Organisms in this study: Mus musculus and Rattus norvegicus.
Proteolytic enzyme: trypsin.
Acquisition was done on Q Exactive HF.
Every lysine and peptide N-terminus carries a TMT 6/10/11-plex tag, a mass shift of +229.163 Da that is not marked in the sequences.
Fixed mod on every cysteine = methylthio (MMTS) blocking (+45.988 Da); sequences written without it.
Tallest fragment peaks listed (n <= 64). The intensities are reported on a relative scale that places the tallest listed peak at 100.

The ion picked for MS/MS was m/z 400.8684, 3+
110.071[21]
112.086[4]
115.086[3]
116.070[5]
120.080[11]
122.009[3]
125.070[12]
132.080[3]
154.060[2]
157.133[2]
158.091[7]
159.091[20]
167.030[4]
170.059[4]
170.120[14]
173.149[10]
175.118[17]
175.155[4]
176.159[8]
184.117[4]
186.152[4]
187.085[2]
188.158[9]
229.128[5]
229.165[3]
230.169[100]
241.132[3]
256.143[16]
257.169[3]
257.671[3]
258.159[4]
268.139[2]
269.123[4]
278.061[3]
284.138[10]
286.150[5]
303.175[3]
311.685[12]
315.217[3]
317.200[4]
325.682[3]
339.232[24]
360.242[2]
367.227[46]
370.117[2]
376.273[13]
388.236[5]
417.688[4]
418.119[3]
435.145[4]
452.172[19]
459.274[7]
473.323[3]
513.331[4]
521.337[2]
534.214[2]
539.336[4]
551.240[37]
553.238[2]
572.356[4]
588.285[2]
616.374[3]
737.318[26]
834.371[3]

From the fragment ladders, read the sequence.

Taking the precursor at m/z 400.8684 with its charge of 3+, we get a neutral mass of 1199.583 Da.

y ladder (C-terminus first), start = water + proton (19.018):
y1 175.118: +156.100 = R
y2 303.175: +128.057 = Q
y3 452.172: +148.997 = C(+45.99)
y4 551.240: +99.068 = V
y5 737.318: +186.078 = W
y6 834.371: +97.053 = P
Intact peptide (MH+) less the final y ion: 366.22 = H with the terminal +229.16

The assignment is HPWVCQR, and calculation gives its mass as 1199.589 Da.

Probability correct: 0.99
Peak annotations: 175.118 is y1+; 303.175 is y2+; 452.172 is y3+; 551.240 is y4+; 737.318 is y5+; 834.371 is y6+; 417.688 is y6++; 367.227 is b1+; 184.117 is b1++; 325.682 is b3++; 158.091 is y1-NH3+; 286.150 is y2-NH3+; 435.145 is y3-NH3+; 534.214 is y4-NH3+; 339.232 is a1+; 256.143 is internal PW-CO; 278.061 is internal CQ; 284.138 is internal PW; 110.071 is imm H; 112.086 is imm R-NH3; 159.091 is imm W; 230.169 is intact tag